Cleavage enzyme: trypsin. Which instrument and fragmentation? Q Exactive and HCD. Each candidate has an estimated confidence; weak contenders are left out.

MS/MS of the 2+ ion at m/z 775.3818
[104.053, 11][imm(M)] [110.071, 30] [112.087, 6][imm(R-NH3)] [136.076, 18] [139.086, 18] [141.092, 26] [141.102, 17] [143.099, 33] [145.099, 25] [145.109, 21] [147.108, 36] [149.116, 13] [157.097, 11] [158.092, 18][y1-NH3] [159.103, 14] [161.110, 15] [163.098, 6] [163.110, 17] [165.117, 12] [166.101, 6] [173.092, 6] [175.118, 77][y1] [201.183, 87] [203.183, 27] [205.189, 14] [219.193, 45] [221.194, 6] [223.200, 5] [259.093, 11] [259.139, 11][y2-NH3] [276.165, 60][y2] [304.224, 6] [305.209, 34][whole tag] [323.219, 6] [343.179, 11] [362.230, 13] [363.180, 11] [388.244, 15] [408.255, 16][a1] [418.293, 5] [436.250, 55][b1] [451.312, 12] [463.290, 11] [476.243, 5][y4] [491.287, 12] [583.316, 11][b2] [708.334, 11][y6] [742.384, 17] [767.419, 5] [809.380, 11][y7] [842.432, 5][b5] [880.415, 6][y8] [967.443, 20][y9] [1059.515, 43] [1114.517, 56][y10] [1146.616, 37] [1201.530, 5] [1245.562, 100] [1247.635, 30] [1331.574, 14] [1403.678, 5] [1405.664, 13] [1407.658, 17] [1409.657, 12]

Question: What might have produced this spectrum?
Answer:
1. [iTRAQ8plex]-MFSATMTAETR | high, 99%